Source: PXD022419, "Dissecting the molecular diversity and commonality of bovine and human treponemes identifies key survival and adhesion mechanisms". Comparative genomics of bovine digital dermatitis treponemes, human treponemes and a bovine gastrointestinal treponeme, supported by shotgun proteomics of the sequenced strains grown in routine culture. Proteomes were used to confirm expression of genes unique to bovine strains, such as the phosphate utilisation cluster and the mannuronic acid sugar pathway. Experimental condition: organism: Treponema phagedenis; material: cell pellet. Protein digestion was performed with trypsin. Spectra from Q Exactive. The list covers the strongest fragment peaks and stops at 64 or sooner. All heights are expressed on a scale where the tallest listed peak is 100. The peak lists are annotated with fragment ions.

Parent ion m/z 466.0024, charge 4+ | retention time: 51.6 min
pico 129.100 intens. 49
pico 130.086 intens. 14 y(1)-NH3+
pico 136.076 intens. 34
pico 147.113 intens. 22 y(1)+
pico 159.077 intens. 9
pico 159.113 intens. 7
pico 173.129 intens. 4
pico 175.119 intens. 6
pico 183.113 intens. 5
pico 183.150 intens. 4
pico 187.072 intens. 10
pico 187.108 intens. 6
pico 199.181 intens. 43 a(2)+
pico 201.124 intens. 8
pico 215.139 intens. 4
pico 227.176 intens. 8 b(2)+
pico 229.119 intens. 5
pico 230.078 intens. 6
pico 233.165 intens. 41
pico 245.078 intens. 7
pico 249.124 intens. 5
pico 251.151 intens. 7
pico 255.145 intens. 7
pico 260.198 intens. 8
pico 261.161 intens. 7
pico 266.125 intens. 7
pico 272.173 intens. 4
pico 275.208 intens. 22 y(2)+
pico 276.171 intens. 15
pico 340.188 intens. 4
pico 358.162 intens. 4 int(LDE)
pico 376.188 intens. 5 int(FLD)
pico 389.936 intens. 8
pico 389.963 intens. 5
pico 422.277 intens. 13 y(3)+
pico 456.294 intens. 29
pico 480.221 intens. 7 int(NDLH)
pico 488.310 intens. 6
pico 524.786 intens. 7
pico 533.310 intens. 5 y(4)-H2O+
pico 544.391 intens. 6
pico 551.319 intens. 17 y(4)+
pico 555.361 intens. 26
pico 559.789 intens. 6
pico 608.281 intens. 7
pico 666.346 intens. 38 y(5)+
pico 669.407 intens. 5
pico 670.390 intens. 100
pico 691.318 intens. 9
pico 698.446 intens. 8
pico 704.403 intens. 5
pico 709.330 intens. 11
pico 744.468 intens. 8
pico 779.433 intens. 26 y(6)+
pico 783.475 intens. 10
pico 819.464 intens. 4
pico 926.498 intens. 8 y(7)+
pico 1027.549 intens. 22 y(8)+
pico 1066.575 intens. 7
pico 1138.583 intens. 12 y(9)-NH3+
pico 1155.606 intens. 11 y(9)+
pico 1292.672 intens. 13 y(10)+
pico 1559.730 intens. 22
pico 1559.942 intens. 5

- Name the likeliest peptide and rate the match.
  IINDLHQTFLDEFKK
Assignment confidence: 99%
Next best: none in contention

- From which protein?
  histidine kinase (FUT82_06900, A0AAE6IT73, Treponema phagedenis), residues 242 to 256 (not unique: other genes encoding it, 1).

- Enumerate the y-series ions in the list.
  y1, y2, y3, y4, y5, y6, y7, y8, y9 and y10.